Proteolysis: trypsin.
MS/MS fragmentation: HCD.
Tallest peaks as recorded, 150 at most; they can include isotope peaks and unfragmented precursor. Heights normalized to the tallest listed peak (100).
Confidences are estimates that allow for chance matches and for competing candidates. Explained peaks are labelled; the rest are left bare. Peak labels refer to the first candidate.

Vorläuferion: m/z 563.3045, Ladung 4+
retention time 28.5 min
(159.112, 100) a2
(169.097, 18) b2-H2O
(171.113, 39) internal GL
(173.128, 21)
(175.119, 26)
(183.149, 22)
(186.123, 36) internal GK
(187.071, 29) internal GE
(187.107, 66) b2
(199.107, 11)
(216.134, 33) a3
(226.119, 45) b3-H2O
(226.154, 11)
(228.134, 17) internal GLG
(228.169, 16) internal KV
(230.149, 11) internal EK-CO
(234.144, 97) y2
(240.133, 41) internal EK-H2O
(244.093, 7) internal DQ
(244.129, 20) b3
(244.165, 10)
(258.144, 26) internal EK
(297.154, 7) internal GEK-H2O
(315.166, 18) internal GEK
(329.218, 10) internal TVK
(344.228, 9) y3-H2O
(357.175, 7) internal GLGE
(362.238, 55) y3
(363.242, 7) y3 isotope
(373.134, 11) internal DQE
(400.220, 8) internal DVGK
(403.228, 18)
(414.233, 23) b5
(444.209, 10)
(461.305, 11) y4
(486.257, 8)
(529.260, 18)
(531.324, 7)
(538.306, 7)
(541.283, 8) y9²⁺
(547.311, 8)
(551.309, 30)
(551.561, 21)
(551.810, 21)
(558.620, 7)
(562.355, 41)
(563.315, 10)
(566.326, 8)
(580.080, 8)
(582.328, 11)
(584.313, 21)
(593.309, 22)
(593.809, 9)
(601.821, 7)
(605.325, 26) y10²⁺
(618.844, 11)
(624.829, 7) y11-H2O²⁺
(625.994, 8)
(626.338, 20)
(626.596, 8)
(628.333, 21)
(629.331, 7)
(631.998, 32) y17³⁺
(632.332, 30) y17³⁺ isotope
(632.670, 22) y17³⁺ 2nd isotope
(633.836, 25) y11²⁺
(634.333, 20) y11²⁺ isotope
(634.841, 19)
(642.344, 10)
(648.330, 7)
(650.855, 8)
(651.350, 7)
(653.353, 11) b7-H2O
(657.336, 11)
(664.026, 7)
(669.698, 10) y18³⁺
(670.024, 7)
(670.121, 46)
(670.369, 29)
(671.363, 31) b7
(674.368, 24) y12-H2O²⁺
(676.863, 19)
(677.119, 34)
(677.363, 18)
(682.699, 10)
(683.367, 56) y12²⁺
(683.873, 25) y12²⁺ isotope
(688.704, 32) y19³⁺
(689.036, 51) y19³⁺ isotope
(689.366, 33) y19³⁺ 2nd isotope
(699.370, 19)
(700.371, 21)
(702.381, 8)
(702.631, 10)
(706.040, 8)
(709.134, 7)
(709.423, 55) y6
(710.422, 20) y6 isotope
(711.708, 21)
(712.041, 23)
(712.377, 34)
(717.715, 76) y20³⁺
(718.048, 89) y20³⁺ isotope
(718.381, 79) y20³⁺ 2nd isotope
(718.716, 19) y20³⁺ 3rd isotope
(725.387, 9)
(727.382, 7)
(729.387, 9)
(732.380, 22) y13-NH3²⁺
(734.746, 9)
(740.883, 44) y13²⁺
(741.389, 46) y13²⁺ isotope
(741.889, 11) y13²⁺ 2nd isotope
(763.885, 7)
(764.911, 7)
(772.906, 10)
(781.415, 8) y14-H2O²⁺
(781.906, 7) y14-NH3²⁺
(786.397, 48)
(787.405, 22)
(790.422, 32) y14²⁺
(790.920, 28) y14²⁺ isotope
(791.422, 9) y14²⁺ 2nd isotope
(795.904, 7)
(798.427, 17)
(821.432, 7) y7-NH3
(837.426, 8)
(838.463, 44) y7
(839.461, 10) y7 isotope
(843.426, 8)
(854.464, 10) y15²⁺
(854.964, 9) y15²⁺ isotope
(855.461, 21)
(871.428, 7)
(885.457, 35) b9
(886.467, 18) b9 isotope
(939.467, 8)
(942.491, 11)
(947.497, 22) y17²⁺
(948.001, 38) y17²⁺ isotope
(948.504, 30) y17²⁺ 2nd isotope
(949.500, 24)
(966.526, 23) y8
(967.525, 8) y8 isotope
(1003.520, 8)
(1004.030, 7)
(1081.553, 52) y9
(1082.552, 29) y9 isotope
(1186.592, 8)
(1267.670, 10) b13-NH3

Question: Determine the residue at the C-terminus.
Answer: Lysine, K.

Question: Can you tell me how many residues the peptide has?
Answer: 21 residues in total.

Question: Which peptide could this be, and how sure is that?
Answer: VSGLGEKVDVGKDQEFTVKSK
Est. probability: 99%

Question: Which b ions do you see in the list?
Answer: b2, b3, b5, b7 and b9.

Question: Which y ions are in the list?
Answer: y2, y3, y4, y6, y7, y8, y9, y10, y11, y12, y13, y14, y15, y17, y18, y19 and y20.

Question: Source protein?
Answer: Filamin-A (FLNA, P21333), residues 976 to 996.